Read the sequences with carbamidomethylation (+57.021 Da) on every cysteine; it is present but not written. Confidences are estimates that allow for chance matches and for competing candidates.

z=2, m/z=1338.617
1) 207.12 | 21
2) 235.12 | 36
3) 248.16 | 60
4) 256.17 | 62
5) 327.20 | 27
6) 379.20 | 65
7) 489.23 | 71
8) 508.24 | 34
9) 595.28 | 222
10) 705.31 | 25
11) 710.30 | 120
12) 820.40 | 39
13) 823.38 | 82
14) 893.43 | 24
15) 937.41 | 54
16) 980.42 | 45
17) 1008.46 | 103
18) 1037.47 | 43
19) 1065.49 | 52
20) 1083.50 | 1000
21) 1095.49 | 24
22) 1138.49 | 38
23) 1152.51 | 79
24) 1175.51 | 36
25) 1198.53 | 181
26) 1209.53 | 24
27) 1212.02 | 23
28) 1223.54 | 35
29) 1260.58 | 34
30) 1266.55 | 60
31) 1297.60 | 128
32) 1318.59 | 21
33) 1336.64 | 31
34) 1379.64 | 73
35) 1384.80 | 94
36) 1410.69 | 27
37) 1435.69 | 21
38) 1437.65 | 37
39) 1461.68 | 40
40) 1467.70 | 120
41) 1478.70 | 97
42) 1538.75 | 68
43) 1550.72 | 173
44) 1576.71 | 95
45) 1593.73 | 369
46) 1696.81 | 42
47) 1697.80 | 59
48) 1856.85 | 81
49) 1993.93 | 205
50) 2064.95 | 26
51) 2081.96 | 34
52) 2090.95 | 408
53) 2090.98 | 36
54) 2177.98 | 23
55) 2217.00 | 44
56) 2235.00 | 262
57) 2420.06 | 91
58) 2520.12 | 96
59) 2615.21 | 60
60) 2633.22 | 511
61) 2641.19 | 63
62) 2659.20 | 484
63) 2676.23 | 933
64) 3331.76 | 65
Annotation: 248.16 y2 +TK; 379.20 y3 +M; 508.24 y4 +E; 595.28 y5 +S; 710.30 y6 +D; 823.38 y7 +L; 1083.50 y9 +PY; 1198.53 y10 +D; 1297.60 y11 +V; 1410.69 y12 +I; 1467.70 y13 +G; 1538.75 y14 +A; 1696.81 y16 +GT; 1856.85 y17 +C; 2090.95 y19 +PH; 2177.98 y20 +S; 2235.00 y21 +G; 1175.51 y22^2+ +D; 2520.12 y24 +VA; 1260.58 y24^2+; 256.17 b2 +(carb)-LV; 327.20 b3 +A; 820.40 b8; 980.42 b9 +C; 1138.49 b11 +GT; 1209.53 b12 +A; 1266.55 b13 +G; 1379.64 b14 +I; 1478.70 b15 +V; 1593.73 b16 +D; 2081.96 b20; 1065.49 y9-H2O; 2217.00 y21-H2O; 2676.23 prec; 207.12 internal PH-CO; 235.12 internal PH; 489.23 internal DPYL; 705.31 internal PYLDSE
Best hit: (carb)-LVADGSPHCGTAGIVDPYLDSEMTK (confidence 0.80)
Measured neutral mass: 2675.219 Da

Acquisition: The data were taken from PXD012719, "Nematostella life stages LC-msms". In terms of species, the sample is from Nematostella vectensis. Protease: trypsin. Which instrument? Q Exactive. The peak lists were processed by MaxQuant, which moves fragments of known charge to their 1+ m/z.